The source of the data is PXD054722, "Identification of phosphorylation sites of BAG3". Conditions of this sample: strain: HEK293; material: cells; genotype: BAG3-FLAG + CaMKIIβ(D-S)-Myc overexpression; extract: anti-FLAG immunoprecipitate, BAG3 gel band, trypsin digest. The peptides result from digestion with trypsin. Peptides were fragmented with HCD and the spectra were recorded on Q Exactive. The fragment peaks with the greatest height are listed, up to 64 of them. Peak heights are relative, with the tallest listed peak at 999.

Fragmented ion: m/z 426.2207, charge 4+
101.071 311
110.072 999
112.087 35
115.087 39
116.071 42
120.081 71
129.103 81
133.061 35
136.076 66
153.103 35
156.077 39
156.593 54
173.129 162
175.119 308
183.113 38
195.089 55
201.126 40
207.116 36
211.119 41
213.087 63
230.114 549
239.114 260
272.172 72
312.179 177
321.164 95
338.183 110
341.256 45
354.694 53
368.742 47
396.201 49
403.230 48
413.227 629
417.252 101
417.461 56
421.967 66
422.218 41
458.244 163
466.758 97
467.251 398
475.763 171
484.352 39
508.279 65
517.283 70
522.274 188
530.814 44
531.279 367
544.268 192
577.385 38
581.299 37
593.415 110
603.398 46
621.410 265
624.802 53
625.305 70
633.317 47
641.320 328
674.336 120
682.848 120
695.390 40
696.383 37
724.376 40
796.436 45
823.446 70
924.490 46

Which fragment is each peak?
101.071 imm(Q)
110.072 imm(H)
112.087 imm(R-17)
156.593 y2^2+
175.119 y1
207.116 y3^2+
211.119 a2
239.114 b2
312.179 y2
321.164 y5^2+
338.183 b3
354.694 b6^2+
396.201 y3-17
413.227 y3
421.967 prec-17^4+
422.218 prec-17^4+ iso1
458.244 b8-18^2+
467.251 b8^2+
522.274 y13^3+
531.279 b9^2+
544.268 y4
624.802 y10-17^2+
625.305 y10-17^2+ iso1
633.317 y10^2+
641.320 y5
674.336 y11-17^2+
682.848 y11^2+

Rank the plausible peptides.
HTVVDRPQQPMTHR (almost certain, 99%)

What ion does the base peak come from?
m/z 110.072 = imm(H); the immonium ion of histidine.